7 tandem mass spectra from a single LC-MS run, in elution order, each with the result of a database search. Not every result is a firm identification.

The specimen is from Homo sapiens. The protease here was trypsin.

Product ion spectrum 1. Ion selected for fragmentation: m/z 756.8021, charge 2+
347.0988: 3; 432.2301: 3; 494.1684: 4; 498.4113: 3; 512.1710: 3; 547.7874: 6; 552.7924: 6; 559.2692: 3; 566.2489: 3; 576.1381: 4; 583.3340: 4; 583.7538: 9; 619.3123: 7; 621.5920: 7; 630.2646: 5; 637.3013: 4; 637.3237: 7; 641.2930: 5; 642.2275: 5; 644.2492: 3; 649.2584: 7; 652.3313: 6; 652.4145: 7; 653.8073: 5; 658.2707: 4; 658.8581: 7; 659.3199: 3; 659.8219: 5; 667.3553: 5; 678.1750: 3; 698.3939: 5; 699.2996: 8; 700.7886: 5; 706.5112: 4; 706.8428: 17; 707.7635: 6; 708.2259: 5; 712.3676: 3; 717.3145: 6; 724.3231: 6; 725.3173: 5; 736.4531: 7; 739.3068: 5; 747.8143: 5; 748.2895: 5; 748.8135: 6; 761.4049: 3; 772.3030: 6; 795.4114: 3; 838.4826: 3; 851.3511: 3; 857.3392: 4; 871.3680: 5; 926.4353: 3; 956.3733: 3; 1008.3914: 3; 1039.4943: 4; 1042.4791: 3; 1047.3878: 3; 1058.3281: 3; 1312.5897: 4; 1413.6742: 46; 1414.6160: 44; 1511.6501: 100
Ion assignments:
- y6, 772.30
- y7, 871.37
- y10^2+, 583.75
- b3, 347.10
- b6, 642.23
- precursor-17^2+, 748.29
Assignment: C(cam)GETGHVAINC(cam)S(ph)K - highly likely
Calculated monoisotopic mass: 1511.5898 Da | Precursor neutral mass: 1511.590 Da | Order not fixed by the main ion series: C1-E3, T4-H6, A8-K13

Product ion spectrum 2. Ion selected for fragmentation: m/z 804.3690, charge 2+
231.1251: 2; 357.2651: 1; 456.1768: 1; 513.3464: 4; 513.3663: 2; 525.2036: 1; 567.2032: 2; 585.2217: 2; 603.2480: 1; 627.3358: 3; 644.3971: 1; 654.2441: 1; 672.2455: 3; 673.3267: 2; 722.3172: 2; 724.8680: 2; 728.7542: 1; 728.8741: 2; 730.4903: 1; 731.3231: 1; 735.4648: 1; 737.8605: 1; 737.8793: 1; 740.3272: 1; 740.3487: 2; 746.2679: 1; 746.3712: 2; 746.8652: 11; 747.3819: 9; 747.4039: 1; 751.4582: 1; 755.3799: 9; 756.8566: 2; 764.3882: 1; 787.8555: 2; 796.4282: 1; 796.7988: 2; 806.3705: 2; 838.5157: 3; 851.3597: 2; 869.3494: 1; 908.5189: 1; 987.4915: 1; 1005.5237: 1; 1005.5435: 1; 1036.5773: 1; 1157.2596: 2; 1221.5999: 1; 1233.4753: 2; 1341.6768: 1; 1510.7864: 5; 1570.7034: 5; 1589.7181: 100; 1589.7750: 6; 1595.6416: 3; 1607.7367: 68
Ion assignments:
- y7, 838.52
- y8, 1005.52
- y10, 1221.60
- y12^2+, 740.35
- b12^2+, 731.32
- y9-98, 1036.58
- b4-18, 456.18
- b5-18, 585.22
- b6-98, 672.25
- b12-18^2+, 722.32
- precursor-98^2+, 755.38
- precursor, 1607.74
Assignment: QEESES(ph)PVERPLK - highly likely
Calculated monoisotopic mass: 1606.7240 Da | Precursor neutral mass: 1606.723 Da | Order not fixed by the main ion series: S4-E5, P7-L12

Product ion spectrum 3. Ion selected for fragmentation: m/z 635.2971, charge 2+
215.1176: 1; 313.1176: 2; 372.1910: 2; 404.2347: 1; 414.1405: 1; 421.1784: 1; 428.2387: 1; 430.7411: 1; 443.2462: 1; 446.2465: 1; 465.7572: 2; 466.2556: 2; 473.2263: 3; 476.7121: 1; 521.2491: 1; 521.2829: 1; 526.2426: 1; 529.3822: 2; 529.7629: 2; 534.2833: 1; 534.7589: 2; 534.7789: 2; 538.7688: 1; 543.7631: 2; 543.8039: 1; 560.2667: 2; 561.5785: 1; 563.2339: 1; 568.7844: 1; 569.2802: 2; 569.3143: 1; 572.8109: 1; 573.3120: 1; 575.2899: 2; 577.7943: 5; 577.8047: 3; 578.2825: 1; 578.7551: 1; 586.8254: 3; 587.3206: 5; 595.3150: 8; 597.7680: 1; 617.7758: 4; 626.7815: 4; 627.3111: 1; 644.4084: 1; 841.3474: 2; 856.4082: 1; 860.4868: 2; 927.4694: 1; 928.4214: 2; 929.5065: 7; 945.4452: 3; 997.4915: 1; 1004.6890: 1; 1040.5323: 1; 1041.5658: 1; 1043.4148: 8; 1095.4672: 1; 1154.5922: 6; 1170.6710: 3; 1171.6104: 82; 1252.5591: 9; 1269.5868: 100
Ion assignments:
- y3, 446.25
- y4, 575.29
- y6, 841.35
- y6^2+, 421.18
- y8, 1043.41
- y9^2+, 578.76
- b9, 1095.47
- y3-18, 428.24
- y6-98^2+, 372.19
- y8-98, 945.45
- y8-98^2+, 473.23
- y9-98^2+, 529.76
- b9-98, 997.49
- precursor-17^2+, 626.78
- precursor, 1269.59
Assignment: LISDS(ph)VERDR - highly likely
Calculated monoisotopic mass: 1268.5762 Da | Precursor neutral mass: 1268.580 Da | Order not fixed by the main ion series: S3-D4, S5-V6, R8-D9

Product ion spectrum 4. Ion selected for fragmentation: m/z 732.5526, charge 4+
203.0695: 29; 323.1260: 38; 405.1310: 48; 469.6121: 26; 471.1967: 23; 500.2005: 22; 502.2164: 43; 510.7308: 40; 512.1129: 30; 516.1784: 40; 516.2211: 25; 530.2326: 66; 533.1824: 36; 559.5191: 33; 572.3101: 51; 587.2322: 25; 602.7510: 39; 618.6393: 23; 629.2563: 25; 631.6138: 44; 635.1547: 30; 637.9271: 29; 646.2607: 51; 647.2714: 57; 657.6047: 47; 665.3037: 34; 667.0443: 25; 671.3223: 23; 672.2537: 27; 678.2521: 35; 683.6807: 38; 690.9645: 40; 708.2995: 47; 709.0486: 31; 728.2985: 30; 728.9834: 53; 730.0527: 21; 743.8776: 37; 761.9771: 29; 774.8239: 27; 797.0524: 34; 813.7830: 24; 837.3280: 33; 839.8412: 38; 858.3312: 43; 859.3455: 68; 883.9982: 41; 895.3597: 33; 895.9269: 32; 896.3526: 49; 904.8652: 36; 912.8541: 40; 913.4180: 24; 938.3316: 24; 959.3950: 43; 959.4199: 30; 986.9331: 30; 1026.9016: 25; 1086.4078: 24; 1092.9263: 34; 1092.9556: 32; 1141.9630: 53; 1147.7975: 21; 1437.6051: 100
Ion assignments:
- y10^2+, 647.27
- y12, 1437.61
- y15^2+, 912.85
- y16^3+, 637.93
- y19^2+, 1092.93
- y24^4+, 672.25
- b6, 646.26
- b8, 858.33
- b9, 959.40
- y13-18^2+, 774.82
- y14-17^2+, 839.84
- y18-17^2+, 1026.90
- b11-17, 1086.41
- b19-18^2+, 986.93
- precursor-17^4+, 728.30
Assignment: LQDSSDPDTGSEEEGSSRLS(ph)PPHS(ph)PR - about even; alternatively LQDSSDPDT(ph)GSEEEGSSRLSPPHS(ph)PR - less likely; alternatively LQDSSDPDTGS(ph)EEEGSSRLSPPHS(ph)PR - less likely; alternatively LQDSSDPDTGSEEEGSS(ph)RLSPPHS(ph)PR - less likely
These differ only in where the modification sits.
Precursor neutral mass: 2926.181 Da

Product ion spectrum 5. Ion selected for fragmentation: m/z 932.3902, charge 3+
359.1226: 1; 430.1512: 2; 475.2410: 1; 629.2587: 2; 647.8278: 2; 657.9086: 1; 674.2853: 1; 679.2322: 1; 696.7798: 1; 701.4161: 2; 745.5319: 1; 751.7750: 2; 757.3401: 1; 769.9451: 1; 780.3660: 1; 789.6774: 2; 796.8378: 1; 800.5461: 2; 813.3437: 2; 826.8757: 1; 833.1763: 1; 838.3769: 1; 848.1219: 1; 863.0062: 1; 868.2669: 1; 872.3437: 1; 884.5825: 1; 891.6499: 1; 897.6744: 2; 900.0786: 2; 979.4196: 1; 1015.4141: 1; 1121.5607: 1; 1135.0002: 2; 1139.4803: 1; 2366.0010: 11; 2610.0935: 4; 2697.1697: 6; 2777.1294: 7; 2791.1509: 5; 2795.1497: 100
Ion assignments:
- y7, 813.34
- y20^2+, 1135.00
- y21, 2366.00
- b4, 359.12
- b5, 430.15
- b7, 674.29
- y9-98, 979.42
- b9-18, 872.34
- b22-98^2+, 1139.48
- precursor, 2795.15
Assignment: GEGDAPFSEPGTTSTQRPS(ph)S(ph)PETATK - less likely; alternatively GEGDAPFS(ph)EPGTTSTQRPSS(ph)PETATK - less likely; alternatively GEGDAPFSEPGTTSTQRPS(ph)SPETAT(ph)K - less likely; alternatively GEGDAPFSEPGTTSTQRPS(ph)SPET(ph)ATK - less likely
These differ only in where the modification sits.
Precursor neutral mass: 2794.149 Da

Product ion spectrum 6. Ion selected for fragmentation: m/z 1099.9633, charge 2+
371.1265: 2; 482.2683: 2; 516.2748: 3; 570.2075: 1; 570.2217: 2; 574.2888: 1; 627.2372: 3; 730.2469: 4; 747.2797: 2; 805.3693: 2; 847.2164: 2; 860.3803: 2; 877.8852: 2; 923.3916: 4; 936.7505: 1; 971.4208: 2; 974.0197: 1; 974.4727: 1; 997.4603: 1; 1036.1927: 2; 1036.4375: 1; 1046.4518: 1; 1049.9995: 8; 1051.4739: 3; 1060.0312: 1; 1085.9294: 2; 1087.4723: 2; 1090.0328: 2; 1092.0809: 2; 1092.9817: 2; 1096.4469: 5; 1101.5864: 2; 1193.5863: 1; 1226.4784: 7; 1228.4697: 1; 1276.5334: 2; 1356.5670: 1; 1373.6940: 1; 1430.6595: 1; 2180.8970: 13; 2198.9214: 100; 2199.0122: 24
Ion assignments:
- y5, 627.24
- y8, 923.39
- y11, 1226.48
- y18^2+, 971.42
- b7, 747.28
- b8, 860.38
- b12, 1276.53
- y10-98, 997.46
- b7-17, 730.25
- b10-17, 1087.47
- b13-17, 1356.57
- precursor, 2198.92
Assignment: QESSGEEIIMGDPAQS(ph)PESK - more likely than not; alternatively QESSGEEIIMGDPAQSPES(ph)K - less likely
These differ only in where the modification sits.
Precursor neutral mass: 2197.912 Da

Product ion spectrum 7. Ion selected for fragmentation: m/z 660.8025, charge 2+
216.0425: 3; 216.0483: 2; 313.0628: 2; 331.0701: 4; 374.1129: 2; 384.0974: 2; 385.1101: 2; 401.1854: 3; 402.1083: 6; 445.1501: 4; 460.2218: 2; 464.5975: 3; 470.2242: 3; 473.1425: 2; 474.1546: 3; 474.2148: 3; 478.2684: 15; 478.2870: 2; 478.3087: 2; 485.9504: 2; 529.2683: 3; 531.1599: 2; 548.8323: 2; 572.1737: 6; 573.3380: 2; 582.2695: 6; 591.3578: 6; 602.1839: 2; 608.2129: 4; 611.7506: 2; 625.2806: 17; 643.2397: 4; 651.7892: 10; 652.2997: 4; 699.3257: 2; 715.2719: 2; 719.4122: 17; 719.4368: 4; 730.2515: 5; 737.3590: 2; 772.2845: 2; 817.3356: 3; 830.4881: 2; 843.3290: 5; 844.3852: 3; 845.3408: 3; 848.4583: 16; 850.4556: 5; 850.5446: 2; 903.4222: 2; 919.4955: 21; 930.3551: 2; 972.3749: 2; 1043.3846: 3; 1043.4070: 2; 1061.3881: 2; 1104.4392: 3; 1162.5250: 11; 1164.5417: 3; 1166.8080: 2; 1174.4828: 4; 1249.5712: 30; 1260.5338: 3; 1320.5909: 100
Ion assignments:
- y4, 478.27
- y5, 591.36
- y6, 719.41
- y7, 848.46
- y8, 919.50
- y9, 1162.53
- y10, 1249.57
- y10^2+, 625.28
- b3, 402.11
- b4, 473.14
- b5, 602.18
- b6, 730.25
- b7, 843.33
- b8, 930.36
- b9, 1061.39
- b10, 1174.48
- y5-18, 573.34
- b3-18, 384.10
- b9-18, 1043.38
- a3, 374.11
- a4, 445.15
- precursor-18^2+, 651.79
- precursor, 1320.59
- int(SY(ph)), 331.07
- int(QLSM), 460.22
- int(Y(ph)AEQ), 572.17
- imm. Y(ph), 216.04
Assignment: ASY(ph)AEQLSMLK - almost certain
Calculated monoisotopic mass: 1319.5833 Da | Precursor neutral mass: 1319.590 Da | Order not fixed by the main ion series: none